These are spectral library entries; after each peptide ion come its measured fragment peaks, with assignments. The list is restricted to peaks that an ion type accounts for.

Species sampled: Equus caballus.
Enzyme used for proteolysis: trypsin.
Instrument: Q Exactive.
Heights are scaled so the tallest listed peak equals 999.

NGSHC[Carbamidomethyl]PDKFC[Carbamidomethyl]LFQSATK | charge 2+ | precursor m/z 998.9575
101.071 167 imm(Q)
110.072 999 imm(H)
120.081 318 imm(F)
129.103 429 y1-H2O
130.086 137 y1-NH3
133.043 71 imm(C(cam))
147.113 302 y1
248.161 283 y2
270.102 66 int(HC[Carbamidomethyl]-CO)
276.134 118 int(FQ)
298.097 162 int(HC[Carbamidomethyl])
301.187 152 y3-H2O
319.198 221 y3
341.182 114 int(PDK)
368.168 234 a4
378.152 184 b4-H2O
379.137 127 b4-NH3
396.163 458 b4
406.231 405 y4
421.190 113 int(FC[Carbamidomethyl]L)
517.262 131 y5-NH3
528.198 182 a5
534.288 175 y5
539.166 140 b5-NH3
556.195 509 b5
681.355 143 y6
954.468 111 y8
1441.713 358 y12
Confidence: high, 99%

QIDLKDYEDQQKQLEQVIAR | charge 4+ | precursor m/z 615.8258
101.072 814 a1
102.056 477 imm(E)
136.076 836 imm(Y)
158.092 162 y1-NH3
175.119 927 y1
214.155 468 a2
224.140 164 b2-H2O
225.124 169 b2-NH3
229.130 278 y2-NH3
242.150 151 b2
244.093 170 int(DQ)
246.156 570 y2
251.103 225 int(DY-CO)
257.161 103 int(QK)
279.098 98 int(DY)
339.167 392 b3-H2O
340.151 149 b3-NH3
342.213 104 y3-NH3
359.240 999 y3
452.251 163 b4-H2O
458.309 707 y4
472.241 122 int(DLKD)
552.253 118 b9-NH3(2+)
569.340 283 y5-NH3
586.368 706 y5
696.357 260 b6-NH3
715.410 459 y6
828.494 406 y7
859.422 112 b7-NH3
939.528 125 y8-NH3
956.553 331 y8
1084.650 120 y9
1103.496 110 b9-NH3
Confidence: high, 99%